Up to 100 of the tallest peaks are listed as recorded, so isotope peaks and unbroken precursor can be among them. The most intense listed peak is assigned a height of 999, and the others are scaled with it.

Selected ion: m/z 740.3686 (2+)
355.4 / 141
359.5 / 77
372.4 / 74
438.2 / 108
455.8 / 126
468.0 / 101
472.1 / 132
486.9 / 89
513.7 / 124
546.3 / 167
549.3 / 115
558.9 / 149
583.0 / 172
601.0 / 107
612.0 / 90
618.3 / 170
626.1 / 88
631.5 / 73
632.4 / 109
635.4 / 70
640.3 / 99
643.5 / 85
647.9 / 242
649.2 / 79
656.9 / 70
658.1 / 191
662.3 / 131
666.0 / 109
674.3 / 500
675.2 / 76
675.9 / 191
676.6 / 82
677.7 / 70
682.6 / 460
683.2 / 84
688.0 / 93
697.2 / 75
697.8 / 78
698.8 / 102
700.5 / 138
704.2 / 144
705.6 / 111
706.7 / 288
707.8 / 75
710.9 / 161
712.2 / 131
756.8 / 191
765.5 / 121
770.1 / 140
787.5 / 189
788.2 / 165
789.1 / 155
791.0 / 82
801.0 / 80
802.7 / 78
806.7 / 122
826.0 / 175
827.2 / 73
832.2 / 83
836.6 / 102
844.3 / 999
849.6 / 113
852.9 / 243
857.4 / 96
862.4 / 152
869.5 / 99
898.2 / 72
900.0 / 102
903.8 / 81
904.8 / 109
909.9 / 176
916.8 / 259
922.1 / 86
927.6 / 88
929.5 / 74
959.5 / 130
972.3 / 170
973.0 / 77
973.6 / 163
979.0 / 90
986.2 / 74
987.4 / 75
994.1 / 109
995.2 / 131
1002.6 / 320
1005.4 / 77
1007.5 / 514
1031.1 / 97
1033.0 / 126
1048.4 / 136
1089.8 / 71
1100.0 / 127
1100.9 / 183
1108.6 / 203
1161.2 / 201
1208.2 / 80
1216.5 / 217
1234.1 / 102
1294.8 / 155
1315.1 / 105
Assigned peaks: 546.3 y4, 674.3 y5, 787.5 y6, 844.3 y7, 1007.5 y8, 1108.6 y9, 647.9 y10²⁺, 676.6 y11²⁺, 372.4 b3, 618.3 b5-H2O
Putative peptide: QGWTYGIQQD[Carbamidomethyl]VK, 70%
Observed mass: 1478.723 Da

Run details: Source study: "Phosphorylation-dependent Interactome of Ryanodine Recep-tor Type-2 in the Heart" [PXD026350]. The sample was obtained from Mus musculus. Digestion enzyme: trypsin. Instrument = LTQ Orbitrap Discovery; fragmentation = CID. Fragment masses are of low resolution, good to about 0.5 m/z.